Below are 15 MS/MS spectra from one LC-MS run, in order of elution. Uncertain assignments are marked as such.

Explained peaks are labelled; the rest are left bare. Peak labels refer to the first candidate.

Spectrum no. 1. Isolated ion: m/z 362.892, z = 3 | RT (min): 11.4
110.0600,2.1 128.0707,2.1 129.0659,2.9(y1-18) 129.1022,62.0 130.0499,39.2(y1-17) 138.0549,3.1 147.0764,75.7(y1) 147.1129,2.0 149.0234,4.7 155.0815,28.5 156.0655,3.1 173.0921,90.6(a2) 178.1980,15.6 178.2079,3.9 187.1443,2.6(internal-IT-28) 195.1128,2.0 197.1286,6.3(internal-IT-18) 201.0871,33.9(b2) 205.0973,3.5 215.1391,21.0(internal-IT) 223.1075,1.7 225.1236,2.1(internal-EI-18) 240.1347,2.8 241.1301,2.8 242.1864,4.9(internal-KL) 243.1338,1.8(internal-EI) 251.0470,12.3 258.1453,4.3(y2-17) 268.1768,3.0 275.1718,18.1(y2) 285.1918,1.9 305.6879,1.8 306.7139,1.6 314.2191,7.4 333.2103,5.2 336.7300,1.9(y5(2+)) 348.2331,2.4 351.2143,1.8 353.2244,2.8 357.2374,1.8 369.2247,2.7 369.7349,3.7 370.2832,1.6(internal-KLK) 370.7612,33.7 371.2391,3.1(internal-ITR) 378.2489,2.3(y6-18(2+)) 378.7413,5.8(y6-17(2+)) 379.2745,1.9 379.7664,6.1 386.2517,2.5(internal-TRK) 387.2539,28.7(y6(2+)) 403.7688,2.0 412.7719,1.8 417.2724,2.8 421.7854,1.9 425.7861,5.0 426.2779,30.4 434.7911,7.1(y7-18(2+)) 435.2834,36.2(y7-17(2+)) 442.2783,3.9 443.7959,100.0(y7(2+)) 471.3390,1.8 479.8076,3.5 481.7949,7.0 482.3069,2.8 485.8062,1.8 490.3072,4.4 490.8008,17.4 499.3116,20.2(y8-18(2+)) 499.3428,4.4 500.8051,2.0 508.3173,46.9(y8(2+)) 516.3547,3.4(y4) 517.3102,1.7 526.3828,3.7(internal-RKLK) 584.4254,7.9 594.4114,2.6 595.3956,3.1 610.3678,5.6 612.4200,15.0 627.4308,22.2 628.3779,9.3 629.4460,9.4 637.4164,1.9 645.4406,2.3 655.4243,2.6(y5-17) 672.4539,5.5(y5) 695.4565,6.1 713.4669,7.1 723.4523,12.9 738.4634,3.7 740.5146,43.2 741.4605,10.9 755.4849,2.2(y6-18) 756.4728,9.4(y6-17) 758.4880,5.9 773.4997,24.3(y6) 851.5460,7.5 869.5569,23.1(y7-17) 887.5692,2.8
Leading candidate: AEITRKLKQ [almost certain]
Species: Physcomitrium patens
Precursor neutral mass: 1085.654 Da

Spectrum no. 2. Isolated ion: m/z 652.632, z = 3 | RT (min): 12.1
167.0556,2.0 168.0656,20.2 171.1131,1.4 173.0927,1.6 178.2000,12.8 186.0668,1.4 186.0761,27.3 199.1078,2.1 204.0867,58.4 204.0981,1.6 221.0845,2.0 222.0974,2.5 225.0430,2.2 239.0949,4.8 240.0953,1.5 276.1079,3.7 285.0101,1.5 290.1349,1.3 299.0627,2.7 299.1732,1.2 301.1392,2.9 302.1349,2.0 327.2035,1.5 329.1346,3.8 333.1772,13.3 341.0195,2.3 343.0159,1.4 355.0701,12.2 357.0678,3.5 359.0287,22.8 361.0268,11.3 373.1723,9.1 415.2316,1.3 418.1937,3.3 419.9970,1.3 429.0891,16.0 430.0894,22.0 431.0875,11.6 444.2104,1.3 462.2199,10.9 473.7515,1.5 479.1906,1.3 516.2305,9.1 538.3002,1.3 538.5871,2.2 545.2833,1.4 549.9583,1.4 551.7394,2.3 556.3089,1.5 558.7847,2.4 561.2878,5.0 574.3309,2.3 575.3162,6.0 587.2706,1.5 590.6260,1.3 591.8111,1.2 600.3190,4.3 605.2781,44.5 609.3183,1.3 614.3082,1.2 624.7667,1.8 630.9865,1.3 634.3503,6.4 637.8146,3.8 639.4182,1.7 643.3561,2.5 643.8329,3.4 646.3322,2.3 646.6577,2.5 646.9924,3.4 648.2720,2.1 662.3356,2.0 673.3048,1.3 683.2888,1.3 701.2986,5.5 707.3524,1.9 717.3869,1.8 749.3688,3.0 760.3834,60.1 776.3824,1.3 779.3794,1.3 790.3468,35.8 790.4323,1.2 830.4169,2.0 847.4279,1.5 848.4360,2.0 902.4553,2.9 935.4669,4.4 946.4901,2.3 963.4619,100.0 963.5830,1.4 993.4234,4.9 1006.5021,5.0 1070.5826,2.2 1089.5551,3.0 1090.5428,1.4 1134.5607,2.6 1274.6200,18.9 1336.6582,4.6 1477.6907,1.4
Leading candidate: unidentified
Precursor neutral mass: 1954.874 Da

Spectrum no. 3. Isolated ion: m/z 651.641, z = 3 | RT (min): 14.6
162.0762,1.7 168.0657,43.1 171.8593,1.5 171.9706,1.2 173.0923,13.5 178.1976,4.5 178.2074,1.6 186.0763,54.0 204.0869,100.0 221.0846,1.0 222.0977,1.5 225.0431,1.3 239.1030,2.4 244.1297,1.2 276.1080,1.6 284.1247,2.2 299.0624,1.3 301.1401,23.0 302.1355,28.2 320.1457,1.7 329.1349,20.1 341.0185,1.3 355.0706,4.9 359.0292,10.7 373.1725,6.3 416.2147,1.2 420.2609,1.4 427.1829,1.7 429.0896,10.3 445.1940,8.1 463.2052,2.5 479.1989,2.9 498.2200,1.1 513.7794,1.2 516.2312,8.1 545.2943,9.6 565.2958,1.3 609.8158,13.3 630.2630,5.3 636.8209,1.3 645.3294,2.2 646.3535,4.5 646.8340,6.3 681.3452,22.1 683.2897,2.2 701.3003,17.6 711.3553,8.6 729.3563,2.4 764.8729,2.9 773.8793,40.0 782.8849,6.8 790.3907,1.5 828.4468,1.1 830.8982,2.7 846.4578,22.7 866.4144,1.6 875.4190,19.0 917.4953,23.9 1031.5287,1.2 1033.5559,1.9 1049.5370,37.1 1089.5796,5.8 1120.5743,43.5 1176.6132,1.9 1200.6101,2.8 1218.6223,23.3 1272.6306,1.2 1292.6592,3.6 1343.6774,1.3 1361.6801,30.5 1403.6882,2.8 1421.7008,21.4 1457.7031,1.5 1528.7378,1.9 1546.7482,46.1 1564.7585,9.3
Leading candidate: no reliable match
Precursor neutral mass: 1951.901 Da

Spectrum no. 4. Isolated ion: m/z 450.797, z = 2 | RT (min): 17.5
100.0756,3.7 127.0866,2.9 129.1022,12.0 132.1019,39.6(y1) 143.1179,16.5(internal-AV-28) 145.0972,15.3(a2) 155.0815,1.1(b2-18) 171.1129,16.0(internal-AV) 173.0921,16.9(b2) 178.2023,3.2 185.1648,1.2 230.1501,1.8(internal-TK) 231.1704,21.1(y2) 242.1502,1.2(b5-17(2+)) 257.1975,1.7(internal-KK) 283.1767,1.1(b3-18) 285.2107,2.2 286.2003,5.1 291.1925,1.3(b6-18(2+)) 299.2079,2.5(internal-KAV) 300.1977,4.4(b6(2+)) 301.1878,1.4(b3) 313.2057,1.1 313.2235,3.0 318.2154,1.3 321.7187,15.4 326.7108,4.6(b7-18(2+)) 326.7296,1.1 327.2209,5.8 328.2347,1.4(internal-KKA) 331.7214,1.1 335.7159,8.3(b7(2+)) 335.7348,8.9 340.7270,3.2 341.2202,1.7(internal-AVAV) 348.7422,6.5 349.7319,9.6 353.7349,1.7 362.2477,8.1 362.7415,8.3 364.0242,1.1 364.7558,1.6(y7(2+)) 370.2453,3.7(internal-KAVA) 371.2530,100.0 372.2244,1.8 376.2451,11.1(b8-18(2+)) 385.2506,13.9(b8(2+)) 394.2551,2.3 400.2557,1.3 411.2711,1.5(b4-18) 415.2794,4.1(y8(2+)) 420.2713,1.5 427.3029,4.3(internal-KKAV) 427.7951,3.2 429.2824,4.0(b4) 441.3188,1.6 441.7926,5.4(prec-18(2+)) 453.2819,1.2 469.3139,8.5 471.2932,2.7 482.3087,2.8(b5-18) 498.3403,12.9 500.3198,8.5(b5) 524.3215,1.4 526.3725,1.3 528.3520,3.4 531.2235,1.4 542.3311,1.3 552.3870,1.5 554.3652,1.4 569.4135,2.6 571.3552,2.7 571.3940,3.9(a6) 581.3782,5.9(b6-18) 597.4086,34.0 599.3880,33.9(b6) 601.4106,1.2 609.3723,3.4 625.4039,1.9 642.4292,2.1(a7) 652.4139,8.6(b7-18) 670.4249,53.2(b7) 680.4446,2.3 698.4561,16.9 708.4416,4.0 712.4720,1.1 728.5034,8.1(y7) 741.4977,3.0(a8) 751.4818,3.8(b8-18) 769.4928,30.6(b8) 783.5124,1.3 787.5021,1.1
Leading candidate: ATKKAVAVL [almost certain]
Precursor neutral mass: 899.579 Da

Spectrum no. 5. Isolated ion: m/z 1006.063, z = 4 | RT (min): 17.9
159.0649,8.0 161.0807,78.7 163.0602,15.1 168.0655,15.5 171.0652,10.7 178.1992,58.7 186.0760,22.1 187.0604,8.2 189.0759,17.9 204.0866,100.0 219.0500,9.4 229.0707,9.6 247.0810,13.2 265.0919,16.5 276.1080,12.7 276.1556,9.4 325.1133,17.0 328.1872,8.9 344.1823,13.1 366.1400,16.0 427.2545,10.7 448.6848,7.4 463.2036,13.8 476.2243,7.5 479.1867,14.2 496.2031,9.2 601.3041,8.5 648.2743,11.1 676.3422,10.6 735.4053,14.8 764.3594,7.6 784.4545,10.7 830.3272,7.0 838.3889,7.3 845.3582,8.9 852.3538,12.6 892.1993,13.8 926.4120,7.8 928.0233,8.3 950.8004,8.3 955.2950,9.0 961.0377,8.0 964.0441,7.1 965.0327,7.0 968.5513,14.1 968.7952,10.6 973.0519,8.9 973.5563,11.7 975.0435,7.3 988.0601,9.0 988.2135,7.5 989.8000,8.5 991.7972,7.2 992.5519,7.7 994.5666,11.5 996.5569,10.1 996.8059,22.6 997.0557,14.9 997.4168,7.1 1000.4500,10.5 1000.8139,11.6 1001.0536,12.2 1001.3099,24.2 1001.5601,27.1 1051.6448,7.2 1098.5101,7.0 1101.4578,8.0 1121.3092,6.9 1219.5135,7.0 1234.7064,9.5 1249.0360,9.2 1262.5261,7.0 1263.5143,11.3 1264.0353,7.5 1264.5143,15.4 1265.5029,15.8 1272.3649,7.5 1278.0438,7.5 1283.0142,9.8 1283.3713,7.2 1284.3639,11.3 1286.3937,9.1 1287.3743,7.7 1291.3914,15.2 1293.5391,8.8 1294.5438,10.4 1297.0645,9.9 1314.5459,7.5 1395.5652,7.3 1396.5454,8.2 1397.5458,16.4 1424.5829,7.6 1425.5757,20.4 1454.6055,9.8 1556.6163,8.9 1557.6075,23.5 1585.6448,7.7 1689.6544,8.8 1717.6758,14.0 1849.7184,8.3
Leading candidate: unknown
Precursor neutral mass: 4020.223 Da

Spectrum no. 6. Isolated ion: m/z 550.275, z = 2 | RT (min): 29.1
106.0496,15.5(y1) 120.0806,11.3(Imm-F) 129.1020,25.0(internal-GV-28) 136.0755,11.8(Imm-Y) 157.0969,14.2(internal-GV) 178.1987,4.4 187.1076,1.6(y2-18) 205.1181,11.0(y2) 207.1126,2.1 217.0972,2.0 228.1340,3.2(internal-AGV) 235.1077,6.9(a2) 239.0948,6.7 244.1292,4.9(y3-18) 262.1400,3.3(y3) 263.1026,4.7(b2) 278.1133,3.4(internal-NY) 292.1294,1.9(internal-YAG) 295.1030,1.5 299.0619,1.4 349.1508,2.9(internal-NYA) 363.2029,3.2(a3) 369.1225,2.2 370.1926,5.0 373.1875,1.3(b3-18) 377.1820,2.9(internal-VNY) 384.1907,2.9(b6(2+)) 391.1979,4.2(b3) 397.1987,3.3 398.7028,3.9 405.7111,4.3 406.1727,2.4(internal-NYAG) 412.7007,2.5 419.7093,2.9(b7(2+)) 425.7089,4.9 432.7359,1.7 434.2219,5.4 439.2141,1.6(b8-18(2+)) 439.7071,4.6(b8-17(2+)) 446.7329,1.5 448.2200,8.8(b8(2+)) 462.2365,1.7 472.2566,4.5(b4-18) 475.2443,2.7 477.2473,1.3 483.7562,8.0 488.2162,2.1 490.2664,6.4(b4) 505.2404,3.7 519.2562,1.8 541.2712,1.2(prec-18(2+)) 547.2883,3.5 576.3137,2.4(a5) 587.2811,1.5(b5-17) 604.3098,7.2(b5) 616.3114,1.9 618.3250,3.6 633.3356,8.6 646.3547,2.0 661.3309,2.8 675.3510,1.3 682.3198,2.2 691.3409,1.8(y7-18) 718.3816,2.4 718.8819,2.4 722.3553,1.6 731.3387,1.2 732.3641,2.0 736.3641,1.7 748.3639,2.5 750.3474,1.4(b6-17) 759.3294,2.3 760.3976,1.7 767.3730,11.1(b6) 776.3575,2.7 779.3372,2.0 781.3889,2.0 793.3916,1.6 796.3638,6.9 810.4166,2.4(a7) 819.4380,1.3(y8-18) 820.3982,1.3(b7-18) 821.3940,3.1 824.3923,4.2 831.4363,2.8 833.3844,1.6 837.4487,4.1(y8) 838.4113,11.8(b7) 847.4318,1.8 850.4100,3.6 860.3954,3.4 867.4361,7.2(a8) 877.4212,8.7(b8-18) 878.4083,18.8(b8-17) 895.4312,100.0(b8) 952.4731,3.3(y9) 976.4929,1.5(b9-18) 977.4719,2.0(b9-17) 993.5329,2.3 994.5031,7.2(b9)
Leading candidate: FDKVNYAGVS [almost certain]
Precursor neutral mass: 1098.535 Da

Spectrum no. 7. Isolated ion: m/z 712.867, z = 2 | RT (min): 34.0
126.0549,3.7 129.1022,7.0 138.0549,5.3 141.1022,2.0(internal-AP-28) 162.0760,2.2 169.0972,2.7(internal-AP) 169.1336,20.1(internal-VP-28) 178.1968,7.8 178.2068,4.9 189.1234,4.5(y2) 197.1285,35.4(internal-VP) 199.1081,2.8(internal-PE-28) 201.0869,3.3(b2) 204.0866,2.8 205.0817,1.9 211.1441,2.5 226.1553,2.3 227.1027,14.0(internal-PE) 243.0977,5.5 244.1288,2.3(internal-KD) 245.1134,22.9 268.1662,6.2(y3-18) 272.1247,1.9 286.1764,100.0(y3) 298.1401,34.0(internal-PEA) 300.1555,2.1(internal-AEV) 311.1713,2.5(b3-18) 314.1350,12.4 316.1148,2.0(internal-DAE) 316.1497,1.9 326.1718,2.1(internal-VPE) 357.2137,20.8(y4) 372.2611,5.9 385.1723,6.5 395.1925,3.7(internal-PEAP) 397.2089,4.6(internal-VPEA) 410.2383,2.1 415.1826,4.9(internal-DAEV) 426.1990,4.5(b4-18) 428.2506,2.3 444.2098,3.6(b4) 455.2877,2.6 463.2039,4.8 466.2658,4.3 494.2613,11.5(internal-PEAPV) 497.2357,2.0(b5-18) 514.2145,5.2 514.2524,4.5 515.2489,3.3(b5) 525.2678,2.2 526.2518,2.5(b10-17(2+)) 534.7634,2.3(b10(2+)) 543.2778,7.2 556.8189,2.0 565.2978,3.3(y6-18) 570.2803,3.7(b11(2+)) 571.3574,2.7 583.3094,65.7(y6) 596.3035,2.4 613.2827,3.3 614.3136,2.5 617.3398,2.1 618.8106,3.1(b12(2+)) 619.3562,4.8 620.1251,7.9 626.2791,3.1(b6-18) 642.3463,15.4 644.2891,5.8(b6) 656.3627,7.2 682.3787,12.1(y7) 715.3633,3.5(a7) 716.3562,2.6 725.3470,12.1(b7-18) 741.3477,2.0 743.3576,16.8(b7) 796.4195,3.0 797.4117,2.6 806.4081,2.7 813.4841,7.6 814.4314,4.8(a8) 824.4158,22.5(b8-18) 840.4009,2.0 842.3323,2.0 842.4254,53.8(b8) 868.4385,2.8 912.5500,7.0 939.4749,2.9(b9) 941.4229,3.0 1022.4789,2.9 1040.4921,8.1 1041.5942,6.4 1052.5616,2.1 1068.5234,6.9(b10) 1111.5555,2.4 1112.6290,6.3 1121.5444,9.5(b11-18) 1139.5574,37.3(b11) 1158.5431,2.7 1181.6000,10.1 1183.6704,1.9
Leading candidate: EAKDAEVVPEAPVA [almost certain]
Species: Physcomitrium patens
Precursor neutral mass: 1423.719 Da

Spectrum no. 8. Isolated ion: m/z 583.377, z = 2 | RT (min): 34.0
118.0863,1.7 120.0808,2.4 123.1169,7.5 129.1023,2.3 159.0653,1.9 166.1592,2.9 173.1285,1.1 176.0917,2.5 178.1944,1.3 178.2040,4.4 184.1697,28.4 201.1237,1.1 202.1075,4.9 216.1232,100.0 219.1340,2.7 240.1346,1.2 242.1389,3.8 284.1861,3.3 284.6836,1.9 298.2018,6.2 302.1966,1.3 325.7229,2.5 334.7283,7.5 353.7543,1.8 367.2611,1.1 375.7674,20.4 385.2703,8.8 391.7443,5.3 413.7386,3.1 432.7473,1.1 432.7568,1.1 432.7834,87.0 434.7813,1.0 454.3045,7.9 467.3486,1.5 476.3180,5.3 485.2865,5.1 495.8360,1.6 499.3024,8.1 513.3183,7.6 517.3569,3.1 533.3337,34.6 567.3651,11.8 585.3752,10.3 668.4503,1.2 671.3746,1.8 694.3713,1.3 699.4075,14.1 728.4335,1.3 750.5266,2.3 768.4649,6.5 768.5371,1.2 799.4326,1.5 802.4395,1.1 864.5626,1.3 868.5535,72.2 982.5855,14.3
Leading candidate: unassigned
Precursor neutral mass: 1164.739 Da

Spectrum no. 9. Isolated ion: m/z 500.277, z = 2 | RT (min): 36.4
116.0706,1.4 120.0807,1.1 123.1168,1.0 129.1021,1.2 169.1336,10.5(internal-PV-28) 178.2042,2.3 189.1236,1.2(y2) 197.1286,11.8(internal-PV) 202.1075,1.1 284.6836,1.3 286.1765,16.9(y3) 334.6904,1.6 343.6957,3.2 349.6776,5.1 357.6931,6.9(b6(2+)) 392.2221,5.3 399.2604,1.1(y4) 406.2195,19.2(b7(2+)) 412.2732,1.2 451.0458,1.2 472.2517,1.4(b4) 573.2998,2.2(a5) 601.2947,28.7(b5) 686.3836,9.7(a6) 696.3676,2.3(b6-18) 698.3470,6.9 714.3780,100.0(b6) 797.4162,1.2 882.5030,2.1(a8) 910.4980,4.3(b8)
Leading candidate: SREVELPVA [highly likely]
Precursor neutral mass: 998.539 Da

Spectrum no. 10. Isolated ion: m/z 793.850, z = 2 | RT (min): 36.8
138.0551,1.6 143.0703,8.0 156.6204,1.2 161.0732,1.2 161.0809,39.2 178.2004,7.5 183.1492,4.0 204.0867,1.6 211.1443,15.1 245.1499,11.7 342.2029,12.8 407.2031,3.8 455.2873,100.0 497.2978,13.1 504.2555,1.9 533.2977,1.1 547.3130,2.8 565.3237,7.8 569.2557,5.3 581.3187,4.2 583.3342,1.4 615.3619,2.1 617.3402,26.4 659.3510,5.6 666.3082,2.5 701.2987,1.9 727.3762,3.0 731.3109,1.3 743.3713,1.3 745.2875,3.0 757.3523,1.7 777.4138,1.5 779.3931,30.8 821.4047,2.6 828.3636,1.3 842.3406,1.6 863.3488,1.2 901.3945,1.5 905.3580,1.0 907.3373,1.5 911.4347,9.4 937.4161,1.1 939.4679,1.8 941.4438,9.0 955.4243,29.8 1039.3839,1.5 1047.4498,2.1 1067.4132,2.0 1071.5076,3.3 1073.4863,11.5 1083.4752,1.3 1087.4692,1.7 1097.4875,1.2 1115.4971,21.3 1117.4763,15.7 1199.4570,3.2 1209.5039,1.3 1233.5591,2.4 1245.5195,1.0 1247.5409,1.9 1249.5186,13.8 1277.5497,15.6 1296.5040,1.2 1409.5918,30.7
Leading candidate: none found
Precursor neutral mass: 1585.685 Da

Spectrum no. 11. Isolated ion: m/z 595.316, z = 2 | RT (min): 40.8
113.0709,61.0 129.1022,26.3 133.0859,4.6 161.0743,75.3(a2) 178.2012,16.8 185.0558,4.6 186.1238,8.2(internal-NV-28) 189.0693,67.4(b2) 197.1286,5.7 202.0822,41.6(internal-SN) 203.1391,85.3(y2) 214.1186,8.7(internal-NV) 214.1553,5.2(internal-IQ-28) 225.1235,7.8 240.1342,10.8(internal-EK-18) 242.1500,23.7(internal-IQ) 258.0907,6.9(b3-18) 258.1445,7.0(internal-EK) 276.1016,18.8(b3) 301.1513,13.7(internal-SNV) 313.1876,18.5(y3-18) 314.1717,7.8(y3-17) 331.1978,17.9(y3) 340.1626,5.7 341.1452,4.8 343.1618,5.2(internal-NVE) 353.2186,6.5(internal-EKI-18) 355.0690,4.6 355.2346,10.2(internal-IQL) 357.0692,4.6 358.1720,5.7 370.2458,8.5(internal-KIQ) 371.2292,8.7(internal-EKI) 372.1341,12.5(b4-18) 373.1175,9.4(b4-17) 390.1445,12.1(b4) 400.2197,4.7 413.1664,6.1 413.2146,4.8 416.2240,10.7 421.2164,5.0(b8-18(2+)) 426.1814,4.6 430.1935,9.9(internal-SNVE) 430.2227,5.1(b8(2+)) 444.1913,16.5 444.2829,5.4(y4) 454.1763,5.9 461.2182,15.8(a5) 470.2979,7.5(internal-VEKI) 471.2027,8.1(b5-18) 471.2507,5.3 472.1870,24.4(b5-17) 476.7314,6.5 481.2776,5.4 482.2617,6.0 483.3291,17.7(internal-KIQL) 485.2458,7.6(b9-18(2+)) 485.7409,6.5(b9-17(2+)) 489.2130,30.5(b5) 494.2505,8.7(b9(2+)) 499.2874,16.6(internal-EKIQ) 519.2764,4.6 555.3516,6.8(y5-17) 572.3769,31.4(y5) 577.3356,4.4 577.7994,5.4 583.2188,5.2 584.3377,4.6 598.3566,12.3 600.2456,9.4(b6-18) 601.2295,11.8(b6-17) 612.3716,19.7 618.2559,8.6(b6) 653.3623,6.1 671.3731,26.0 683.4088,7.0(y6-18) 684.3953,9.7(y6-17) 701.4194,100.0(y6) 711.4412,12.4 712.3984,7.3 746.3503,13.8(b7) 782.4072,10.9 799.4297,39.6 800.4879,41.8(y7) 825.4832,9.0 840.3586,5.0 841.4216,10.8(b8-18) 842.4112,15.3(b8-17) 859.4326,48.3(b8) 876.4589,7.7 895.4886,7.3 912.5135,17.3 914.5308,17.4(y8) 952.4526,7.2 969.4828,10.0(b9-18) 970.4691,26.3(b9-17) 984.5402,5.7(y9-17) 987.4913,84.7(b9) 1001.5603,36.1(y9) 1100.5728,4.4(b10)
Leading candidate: GMSNVEKIQLA [almost certain]
Species: Physcomitrium patens
Precursor neutral mass: 1188.617 Da

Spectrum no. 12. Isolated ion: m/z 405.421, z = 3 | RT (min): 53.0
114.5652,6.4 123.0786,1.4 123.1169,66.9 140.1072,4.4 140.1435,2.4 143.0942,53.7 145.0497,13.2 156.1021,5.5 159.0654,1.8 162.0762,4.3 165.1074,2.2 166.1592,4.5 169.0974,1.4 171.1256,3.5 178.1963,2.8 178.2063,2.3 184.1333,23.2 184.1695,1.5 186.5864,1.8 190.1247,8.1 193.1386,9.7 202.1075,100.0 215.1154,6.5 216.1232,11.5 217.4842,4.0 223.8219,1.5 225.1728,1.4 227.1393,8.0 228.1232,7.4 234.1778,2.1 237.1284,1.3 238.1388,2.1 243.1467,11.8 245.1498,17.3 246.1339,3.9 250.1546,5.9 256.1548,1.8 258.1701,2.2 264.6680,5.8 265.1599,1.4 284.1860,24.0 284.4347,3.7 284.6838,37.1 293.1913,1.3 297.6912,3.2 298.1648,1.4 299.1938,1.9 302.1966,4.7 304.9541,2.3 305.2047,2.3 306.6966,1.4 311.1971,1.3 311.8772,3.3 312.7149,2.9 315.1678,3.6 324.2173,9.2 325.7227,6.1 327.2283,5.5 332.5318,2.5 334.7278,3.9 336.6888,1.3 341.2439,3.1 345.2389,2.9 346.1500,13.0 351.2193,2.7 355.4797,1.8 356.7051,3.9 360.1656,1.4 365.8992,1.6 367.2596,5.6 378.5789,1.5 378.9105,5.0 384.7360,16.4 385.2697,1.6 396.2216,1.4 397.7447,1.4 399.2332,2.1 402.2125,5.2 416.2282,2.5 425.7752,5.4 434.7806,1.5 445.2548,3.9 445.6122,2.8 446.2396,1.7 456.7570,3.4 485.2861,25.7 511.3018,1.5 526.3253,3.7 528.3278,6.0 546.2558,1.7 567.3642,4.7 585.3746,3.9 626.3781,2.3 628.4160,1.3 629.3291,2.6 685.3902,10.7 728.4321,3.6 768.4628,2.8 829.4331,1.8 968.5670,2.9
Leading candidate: none found
Precursor neutral mass: 1213.241 Da

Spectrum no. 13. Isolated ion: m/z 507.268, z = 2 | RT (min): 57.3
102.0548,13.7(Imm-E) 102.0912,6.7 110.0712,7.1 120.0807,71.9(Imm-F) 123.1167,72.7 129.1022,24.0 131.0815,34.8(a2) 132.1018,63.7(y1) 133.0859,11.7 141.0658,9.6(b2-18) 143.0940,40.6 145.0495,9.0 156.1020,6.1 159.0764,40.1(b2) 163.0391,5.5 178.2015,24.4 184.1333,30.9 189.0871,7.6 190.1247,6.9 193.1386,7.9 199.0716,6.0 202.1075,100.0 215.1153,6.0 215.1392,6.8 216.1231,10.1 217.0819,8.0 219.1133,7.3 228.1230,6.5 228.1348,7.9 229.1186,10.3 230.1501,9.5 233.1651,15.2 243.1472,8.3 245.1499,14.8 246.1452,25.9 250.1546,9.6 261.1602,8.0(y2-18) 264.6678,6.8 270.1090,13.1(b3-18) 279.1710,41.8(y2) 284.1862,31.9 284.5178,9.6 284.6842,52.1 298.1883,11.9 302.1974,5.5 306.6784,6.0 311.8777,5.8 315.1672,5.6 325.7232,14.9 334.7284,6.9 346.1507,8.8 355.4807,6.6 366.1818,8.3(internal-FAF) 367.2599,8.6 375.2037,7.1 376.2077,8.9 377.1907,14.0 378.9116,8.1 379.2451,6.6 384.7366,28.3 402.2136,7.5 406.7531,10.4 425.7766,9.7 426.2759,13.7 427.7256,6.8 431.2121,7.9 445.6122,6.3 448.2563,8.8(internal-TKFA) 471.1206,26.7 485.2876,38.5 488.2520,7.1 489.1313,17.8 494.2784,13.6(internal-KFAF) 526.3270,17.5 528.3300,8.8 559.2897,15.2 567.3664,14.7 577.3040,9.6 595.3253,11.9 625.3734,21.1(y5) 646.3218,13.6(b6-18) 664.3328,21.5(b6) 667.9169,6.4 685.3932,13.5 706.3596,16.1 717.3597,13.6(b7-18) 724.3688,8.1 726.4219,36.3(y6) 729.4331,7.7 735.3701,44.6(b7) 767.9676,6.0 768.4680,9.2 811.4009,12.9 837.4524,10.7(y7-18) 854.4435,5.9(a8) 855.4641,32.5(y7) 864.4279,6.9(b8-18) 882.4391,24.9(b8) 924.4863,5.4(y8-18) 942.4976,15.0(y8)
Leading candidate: ASETKFAFL [almost certain]
Species: Physcomitrium patens
Precursor neutral mass: 1012.521 Da

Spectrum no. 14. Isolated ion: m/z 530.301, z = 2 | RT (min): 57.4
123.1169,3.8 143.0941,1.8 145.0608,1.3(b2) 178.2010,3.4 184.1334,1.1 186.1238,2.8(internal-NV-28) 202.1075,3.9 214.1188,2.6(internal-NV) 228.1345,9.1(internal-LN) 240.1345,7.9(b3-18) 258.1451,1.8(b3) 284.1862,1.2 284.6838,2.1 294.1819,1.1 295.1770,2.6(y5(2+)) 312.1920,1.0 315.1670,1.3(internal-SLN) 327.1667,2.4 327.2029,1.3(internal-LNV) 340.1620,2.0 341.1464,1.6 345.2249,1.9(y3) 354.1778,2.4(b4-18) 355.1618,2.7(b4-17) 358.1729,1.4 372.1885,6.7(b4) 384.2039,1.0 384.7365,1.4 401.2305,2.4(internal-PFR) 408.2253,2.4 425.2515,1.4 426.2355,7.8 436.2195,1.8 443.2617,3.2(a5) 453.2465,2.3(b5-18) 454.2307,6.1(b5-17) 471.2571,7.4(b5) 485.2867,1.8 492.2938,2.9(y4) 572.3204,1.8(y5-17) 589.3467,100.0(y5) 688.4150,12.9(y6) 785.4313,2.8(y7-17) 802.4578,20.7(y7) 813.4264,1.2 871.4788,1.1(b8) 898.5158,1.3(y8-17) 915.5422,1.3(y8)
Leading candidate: GSLNVPFRLG [almost certain]
Species: Physcomitrium patens
Precursor neutral mass: 1058.587 Da

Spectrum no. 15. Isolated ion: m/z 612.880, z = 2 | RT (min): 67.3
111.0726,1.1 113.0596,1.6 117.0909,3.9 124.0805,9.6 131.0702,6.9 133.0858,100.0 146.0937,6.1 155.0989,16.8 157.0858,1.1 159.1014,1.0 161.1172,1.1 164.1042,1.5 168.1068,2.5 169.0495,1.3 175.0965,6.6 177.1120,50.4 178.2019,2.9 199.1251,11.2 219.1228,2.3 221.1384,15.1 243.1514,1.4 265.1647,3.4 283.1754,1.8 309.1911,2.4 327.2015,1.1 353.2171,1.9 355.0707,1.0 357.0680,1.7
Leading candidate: unidentified
Precursor neutral mass: 1223.745 Da

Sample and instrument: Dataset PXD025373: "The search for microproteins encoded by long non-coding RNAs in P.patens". Species sampled: Physcomitrium patens. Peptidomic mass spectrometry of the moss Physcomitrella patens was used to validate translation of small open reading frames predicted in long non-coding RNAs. Endogenous peptide extraction as described previously; LC-MS/MS on a Q Exactive HF. The sample: material: gametophore; extract: endogenous peptides. Data were acquired on peptides that had not been treated with a protease. Fragmentation: HCD; instrument: Q Exactive HF.